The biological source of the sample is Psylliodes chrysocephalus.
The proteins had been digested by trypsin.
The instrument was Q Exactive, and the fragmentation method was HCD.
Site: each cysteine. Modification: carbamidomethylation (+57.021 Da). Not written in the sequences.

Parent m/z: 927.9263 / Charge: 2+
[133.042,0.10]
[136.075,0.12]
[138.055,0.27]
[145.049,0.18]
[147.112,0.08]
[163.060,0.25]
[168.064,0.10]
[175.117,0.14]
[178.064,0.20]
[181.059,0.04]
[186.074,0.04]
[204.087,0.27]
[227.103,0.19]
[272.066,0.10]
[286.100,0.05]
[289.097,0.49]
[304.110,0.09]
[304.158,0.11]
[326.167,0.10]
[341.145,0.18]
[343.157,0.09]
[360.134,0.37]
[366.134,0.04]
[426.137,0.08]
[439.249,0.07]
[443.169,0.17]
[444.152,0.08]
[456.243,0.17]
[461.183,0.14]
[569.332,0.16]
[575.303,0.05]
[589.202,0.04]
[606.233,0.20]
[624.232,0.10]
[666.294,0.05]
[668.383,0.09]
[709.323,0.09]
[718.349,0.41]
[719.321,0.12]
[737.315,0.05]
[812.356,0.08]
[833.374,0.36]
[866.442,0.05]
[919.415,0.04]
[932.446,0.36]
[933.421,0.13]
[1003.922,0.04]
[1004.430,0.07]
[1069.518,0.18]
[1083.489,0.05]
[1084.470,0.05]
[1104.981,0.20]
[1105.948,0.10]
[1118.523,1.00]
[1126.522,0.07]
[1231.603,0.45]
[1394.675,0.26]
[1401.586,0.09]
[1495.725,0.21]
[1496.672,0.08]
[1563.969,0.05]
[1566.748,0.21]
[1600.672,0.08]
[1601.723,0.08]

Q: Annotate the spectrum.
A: 133.042 [a1], 136.075 [imm Y], 175.117 [y1], 272.066 [b2-NH3], 289.097 [b2], 360.134 [b3], 443.169 [b4-H2O], 444.152 [b4-NH3], 461.183 [b4], 606.233 [b5-H2O], 718.349 [y7], 719.321 [b6-H2O], 833.374 [y8], 919.415 [p-NH3 2+], 932.446 [y9], 1118.523 [y10], 1231.603 [y11], 1394.675 [y12], 1495.725 [y13], 1566.748 [y14]

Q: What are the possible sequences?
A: CQATYIWVDGSGENVR (prob. 0.99)

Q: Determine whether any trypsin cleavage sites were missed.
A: The peptide contains none.

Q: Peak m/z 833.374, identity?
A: It is y8 at m/z 833.374: the last 8 residues (DGSGENVR), charge 1+.

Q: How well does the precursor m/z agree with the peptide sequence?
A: We calculate m/z 927.9256, so the error is +0.8 ppm.